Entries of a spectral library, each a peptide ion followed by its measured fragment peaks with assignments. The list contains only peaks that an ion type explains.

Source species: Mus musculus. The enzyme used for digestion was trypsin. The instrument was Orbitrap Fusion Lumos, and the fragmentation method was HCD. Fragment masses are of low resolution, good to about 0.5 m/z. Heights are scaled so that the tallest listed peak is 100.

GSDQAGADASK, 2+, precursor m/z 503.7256
548.48		100 [y6]
619.54		75 [y7]
495.19		43 [p-18^2+]
432.05		21 [y9^2+]
730.43		19 [y8-17]
420.35		17 [y4]
242.40		16 [b3-18]
305.37		13 [y3]
459.23		13 [b5]
442.32		11 [b5-17]
388.44		11 [b4]
491.26		9 [y5]
234.25		9 [y2]
374.40		9 [y8^2+]
147.34		9 [y1]
129.23		9 [y1-18]
145.18		9 [b2]
260.18		7 [b3]
216.28		5 [y2-18]
117.29		4 [a2]
Est. probability: 0.99

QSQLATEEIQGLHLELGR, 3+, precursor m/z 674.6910
748.24		100 [y13^2+]
327.18		63 [b3-17 or y3-18]
783.81		62 [y14^2+]
440.27		33 [b4-17]
697.66		27 [y12^2+]
587.44		26 [y5]
724.45		25 [y6]
474.39		16 [y4]
216.28		15 [b2]
528.44		11 [b5]
588.35		11 [y5 iso1]
Est. probability: 0.99